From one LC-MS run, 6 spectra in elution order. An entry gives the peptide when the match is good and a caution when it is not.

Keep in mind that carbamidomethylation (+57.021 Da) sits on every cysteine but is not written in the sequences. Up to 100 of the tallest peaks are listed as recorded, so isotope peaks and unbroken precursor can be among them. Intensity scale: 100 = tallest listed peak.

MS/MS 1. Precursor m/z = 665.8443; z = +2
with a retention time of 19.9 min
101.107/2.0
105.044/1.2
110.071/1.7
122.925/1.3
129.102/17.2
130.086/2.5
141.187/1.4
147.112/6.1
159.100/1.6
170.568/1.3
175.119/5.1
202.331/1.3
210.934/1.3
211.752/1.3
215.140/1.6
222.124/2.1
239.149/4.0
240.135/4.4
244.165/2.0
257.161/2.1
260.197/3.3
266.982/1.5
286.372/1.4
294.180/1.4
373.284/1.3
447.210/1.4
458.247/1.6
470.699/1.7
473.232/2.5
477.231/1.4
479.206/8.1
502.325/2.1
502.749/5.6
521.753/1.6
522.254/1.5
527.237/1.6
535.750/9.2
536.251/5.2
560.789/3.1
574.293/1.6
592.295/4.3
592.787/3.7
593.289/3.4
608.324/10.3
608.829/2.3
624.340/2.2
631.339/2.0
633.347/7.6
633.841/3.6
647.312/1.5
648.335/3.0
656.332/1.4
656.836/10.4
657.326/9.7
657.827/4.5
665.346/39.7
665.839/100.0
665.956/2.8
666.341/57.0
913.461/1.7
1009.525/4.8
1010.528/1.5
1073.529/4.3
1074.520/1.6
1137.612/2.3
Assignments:
* 147.112 = y1 +K
* 260.197 = y2 +I
* 373.284 = y3 +L
* 502.325 = y4 +E
* 1073.529 = y9
* 257.161 = b2 +KQ
* 473.232 = b4 +TD
* 479.206 = b8²⁺
* 535.750 = b9²⁺ +L
* 592.295 = b10²⁺ +I
* 129.102 = y1-H2O
* 130.086 = y1-NH3
* 592.787 = y10-NH3²⁺
* 239.149 = b2-H2O
* 240.135 = b2-NH3
* 470.699 = b8-NH3²⁺
* 527.237 = b9-NH3²⁺
* 101.107 = a1
* 633.347 = parent-CH4SO²⁺
* 656.332 = parent-H2O²⁺
* 656.836 = parent-NH3²⁺
* 665.346 = parent²⁺
* 110.071 = immonium H
* 536.251 = b9²⁺ isotope
* 593.289 = y10-NH3²⁺ isotope
Proposed sequence: KQTDM(+15.99)AHELIK via the M+1 peak (0.95)

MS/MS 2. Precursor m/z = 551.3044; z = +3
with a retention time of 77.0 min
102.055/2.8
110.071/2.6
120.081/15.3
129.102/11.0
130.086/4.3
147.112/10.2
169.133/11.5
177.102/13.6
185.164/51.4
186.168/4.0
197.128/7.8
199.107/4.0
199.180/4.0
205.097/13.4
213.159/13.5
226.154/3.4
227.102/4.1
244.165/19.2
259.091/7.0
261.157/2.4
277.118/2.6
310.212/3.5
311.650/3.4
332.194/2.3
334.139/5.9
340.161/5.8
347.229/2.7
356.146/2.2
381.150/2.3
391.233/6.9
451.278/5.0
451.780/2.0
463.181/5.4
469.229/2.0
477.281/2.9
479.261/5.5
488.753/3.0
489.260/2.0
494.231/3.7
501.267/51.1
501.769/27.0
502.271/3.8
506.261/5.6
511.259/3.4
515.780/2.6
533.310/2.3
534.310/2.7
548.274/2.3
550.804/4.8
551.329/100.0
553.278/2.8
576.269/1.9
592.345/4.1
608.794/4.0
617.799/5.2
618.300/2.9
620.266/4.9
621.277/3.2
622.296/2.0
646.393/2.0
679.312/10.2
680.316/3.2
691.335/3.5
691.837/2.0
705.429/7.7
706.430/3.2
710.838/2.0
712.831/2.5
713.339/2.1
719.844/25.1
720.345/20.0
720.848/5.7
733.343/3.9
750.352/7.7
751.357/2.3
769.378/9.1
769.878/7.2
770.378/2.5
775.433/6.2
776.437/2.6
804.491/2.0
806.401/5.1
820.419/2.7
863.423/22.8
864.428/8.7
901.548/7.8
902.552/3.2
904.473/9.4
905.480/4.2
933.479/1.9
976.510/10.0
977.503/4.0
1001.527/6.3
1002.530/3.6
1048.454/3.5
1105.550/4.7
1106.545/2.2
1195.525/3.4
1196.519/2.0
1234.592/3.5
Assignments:
* 147.112 = y1 +K
* 261.157 = y2 +N
* 332.194 = y3 +A
* 479.261 = y4 +F
* 592.345 = y5 +I
* 705.429 = y6 +L
* 804.491 = y7 +V
* 901.548 = y8 +P
* 451.278 = y8²⁺
* 381.150 = b3 +HQD
* 494.231 = b4 +L
* 622.296 = b5 +Q
* 311.650 = b5²⁺
* 679.312 = b6 +G
* 340.161 = b6²⁺
* 750.352 = b7 +A
* 129.102 = y1-H2O
* 130.086 = y1-NH3
* 110.071 = immonium H
* 120.081 = immonium F
* 451.780 = y8²⁺ isotope
* 680.316 = b6 isotope
* 706.430 = y6 isotope
* 751.357 = b7 isotope
* 902.552 = y8 isotope
Proposed sequence: HQDLQGAPVLIFANK via the M+1 peak (0.99)

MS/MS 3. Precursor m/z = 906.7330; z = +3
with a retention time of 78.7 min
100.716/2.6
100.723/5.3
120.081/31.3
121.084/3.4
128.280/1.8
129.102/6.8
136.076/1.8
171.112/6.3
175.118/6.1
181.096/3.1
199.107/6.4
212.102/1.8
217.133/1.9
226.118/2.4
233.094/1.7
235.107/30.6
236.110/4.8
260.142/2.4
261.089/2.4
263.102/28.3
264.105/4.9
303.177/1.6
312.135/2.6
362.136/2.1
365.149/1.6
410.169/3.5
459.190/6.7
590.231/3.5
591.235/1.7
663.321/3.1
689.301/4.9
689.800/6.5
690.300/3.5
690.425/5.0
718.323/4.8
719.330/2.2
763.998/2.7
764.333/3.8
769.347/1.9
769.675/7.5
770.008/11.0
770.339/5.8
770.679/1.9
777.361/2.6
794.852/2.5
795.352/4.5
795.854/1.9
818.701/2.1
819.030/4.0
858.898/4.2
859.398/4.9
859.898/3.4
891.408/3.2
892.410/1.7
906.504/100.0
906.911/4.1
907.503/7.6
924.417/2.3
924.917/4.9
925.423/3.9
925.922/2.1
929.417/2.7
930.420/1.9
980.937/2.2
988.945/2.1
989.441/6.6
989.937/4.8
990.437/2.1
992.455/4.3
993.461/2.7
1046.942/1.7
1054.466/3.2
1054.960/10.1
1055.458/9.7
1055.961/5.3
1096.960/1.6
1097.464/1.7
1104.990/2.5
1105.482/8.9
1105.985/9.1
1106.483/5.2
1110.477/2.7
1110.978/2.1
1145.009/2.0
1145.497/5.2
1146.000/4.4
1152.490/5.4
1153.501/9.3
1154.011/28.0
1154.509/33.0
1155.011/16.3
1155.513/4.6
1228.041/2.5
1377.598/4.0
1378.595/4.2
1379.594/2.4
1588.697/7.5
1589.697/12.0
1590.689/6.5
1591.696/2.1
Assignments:
* 175.118 = y1 +R
* 303.177 = y2 +Q
* 663.321 = y5 +SCL
* 777.361 = y6 +N
* 891.408 = y7 +N
* 992.455 = y8 +T
* 1152.490 = y9 +C
* 1377.598 = y11 +PQ
* 689.301 = y11²⁺
* 1588.697 = y13 +PN
* 794.852 = y13²⁺
* 858.898 = y14²⁺ +K
* 924.417 = y15²⁺ +M
* 988.945 = y16²⁺ +E
* 1054.466 = y17²⁺ +M
* 1104.990 = y18²⁺ +T
* 1153.501 = y19²⁺ +P
* 769.347 = y19³⁺
* 263.102 = b2 +DF
* 410.169 = b3 +F
* 718.323 = b12²⁺
* 1145.009 = y19-NH3²⁺
* 1110.477 = b9-NH3
* 235.107 = a2
* 171.112 = int PT-CO
* 181.096 = int PT-H2O
* 199.107 = int PT
* 212.102 = int PN
* 226.118 = int PQ
* 233.094 = int TM
* 260.142 = int MK
* 261.089 = int ME
* 362.136 = int TME
* 459.190 = int PTME
* 590.231 = int PTMEM
* 120.081 = immonium F
* 121.084 = immonium F isotope
* 236.110 = a2 isotope
* 264.105 = b2 isotope
* 591.235 = int PTMEM isotope
* 689.800 = y11²⁺ isotope
* 690.300 = y11²⁺ 2nd isotope
* 769.675 = y19³⁺ isotope
* 770.008 = y19³⁺ 2nd isotope
* 770.339 = y19³⁺ 3rd isotope
* 795.352 = y13²⁺ isotope
* 795.854 = y13²⁺ 2nd isotope
* 859.398 = y14²⁺ isotope
* 859.898 = y14²⁺ 2nd isotope
* 892.410 = y7 isotope
* 924.917 = y15²⁺ isotope
* 925.423 = y15²⁺ 2nd isotope
* 925.922 = y15²⁺ 3rd isotope
* 989.441 = y16²⁺ isotope
* 989.937 = y16²⁺ 2nd isotope
* 990.437 = y16²⁺ 3rd isotope
* 993.461 = y8 isotope
* 1054.960 = y17²⁺ isotope
* 1055.458 = y17²⁺ 2nd isotope
* 1055.961 = y17²⁺ 3rd isotope
* 1105.482 = y18²⁺ isotope
* 1105.985 = y18²⁺ 2nd isotope
* 1106.483 = y18²⁺ 3rd isotope
* 1154.011 = y19²⁺ isotope
* 1154.509 = y19²⁺ 2nd isotope
* 1155.011 = y19²⁺ 3rd isotope
* 1378.595 = y11 isotope
* 1379.594 = y11 2nd isotope
* 1589.697 = y13 isotope
* 1590.689 = y13 2nd isotope
* 1591.696 = y13 3rd isotope
Proposed sequence: DFFPTMEMKPNPQCTNNSCLQR via the M+3 peak (0.98)

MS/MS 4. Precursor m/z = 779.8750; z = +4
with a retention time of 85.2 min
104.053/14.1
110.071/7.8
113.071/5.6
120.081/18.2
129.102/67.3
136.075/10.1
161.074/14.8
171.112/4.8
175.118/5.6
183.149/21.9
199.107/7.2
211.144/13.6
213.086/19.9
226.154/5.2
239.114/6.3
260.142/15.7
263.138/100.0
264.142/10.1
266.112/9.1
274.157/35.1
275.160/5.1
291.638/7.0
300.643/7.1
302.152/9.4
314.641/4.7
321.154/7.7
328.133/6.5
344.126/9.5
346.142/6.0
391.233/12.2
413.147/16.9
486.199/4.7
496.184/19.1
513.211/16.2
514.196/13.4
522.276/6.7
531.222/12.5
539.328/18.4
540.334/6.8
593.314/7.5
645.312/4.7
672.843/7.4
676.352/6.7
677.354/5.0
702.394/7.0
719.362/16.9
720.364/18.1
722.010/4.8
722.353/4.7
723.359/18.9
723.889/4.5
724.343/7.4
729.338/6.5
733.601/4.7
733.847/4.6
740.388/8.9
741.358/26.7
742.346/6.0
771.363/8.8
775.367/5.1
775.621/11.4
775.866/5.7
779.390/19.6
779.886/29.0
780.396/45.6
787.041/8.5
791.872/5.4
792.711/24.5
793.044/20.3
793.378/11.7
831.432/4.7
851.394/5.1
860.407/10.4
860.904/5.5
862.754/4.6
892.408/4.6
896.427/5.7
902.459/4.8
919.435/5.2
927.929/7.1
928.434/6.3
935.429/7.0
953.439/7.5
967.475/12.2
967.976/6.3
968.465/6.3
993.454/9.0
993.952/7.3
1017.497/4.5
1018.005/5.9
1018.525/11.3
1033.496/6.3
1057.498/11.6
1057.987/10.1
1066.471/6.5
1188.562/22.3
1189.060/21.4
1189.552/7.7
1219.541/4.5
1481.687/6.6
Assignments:
* 263.138 = y2 +PF
* 391.233 = y3 +K
* 522.276 = y4 +M
* 593.314 = y5 +A
* 740.388 = y6 +F
* 1481.687 = y12
* 791.872 = y13²⁺ +T
* 860.407 = y14²⁺ +H
* 967.475 = y16²⁺ +TI
* 645.312 = y16³⁺
* 722.010 = y18³⁺ +MV
* 1188.562 = y20²⁺ +PD
* 792.711 = y20³⁺
* 862.754 = y22³⁺ +PL
* 896.427 = y23³⁺ +T
* 733.601 = y25⁴⁺ +PM(+15.99)
* 531.222 = b5
* 741.358 = b7 +PL
* 953.439 = b9 +PD
* 851.394 = y14-H2O²⁺
* 266.112 = b3-NH3
* 413.147 = b4-NH3
* 513.211 = b5-H2O
* 514.196 = b5-NH3
* 723.359 = b7-H2O
* 724.343 = b7-NH3
* 935.429 = b9-H2O
* 1066.471 = b10-H2O
* 775.367 = parent-H2O⁴⁺
* 775.621 = parent-NH3⁴⁺
* 171.112 = int TP-CO
* 183.149 = int PL-CO
* 199.107 = int TP
* 211.144 = int PL
* 213.086 = int PD
* 226.154 = int PK
* 239.114 = int HT
* 260.142 = int MK
* 328.133 = int PM(+15.99)T-H2O
* 344.126 = int PDM
* 346.142 = int PM(+15.99)T
* 104.053 = immonium M
* 110.071 = immonium H
* 120.081 = immonium F
* 264.142 = y2 isotope
* 733.847 = y25⁴⁺ isotope
* 775.866 = parent-NH3⁴⁺ isotope
* 793.044 = y20³⁺ isotope
* 793.378 = y20³⁺ 2nd isotope
* 860.904 = y14²⁺ isotope
* 967.976 = y16²⁺ isotope
* 1189.060 = y20²⁺ isotope
* 1189.552 = y20²⁺ 2nd isotope
Proposed sequence: QGPM(+15.99)TPLPDMVTIHTPKEEEEFAMKPF (0.95); alternatively QGP(+15.99)MTPLPDMVTIHTPKEEEEFAMKPF (0.05)
The site of the modification is ambiguous.

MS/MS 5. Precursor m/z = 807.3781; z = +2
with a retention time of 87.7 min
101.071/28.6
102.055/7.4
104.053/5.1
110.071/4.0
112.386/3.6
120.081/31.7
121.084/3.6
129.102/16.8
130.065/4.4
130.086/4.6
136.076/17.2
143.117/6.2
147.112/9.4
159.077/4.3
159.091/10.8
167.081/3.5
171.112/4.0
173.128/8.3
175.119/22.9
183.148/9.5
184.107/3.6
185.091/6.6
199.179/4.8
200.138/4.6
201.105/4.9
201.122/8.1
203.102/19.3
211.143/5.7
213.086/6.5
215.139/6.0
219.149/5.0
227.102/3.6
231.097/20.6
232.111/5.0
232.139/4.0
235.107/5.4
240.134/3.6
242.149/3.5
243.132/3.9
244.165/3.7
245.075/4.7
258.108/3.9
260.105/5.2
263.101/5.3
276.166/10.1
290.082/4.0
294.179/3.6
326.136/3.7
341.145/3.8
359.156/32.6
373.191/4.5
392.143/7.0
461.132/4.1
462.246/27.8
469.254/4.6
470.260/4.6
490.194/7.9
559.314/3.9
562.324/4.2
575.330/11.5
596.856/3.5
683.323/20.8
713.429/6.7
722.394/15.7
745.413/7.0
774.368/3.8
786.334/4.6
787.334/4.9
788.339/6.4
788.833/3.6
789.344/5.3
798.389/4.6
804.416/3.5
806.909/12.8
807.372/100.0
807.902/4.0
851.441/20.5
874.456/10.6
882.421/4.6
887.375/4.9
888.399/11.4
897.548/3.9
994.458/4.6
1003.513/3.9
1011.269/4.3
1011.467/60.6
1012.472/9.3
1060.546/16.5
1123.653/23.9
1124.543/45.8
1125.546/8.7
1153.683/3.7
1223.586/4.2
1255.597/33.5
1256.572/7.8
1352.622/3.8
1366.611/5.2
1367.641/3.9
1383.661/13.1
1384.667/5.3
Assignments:
* 175.119 = y1 +R
* 276.166 = y2 +T
* 462.246 = y3 +W
* 575.330 = y4 +I
* 722.394 = y5 +F
* 851.441 = y6 +E
* 1011.467 = y7 +C
* 1124.543 = y8 +L
* 1255.597 = y9 +M
* 1383.661 = y10 +Q
* 231.097 = b2 +TE
* 359.156 = b3 +Q
* 490.194 = b4 +M
* 994.458 = y7-NH3
* 1366.611 = y10-NH3
* 683.323 = y10-H2O²⁺
* 213.086 = b2-H2O
* 341.145 = b3-H2O
* 203.102 = a2
* 807.372 = parent²⁺
* 232.111 = int QM-CO
* 258.108 = int EQ
* 260.105 = int QM
* 290.082 = int CE
* 373.191 = int QML
* 101.071 = immonium Q
* 102.055 = immonium E
* 104.053 = immonium M
* 120.081 = immonium F
* 159.091 = immonium W
* 121.084 = immonium F isotope
* 1012.472 = y7 isotope
* 1125.546 = y8 isotope
* 1384.667 = y10 isotope
Proposed sequence: TEQMLCEFIWTR (0.99)

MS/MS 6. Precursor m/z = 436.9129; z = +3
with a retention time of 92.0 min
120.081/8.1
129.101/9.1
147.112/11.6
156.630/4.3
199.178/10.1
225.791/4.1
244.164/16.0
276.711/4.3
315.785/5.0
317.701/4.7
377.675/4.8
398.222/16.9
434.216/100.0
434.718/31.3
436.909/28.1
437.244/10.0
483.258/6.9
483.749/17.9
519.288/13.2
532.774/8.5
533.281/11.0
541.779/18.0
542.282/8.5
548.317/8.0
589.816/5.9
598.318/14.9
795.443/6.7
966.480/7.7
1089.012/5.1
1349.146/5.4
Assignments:
* 147.112 = y1 +K
* 244.164 = y2 +P
* 541.779 = y10²⁺
* 598.318 = y11²⁺ +I
* 966.480 = b9
* 129.101 = y1-H2O
* 532.774 = y10-H2O²⁺
* 199.178 = a2
* 436.909 = parent³⁺
* 120.081 = immonium F
* 437.244 = parent³⁺ isotope
* 533.281 = y10-H2O²⁺ isotope
* 542.282 = y10²⁺ isotope
Proposed sequence: IILGLFGDVVPK plus a calcium ion in place of two protons (+37.947 Da), site not determined (0.40)

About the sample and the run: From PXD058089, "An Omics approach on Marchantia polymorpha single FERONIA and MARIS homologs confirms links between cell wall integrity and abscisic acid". The sample comes from Marchantia polymorpha. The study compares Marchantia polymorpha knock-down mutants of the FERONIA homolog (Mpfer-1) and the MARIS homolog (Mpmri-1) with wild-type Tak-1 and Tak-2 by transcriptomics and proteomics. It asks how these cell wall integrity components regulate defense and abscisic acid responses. Recorded for this sample: run type: fraction series; material: thallus with rhizoids; pooled conditions: Tak-1, Tak-2, Mpfer-1, Mpmri-1; extract: strong cation exchange fractionation; fraction: SCX fraction 8. For digestion, trypsin was used. Spectra were acquired by HCD fragmentation; the instrument was Q Exactive Plus.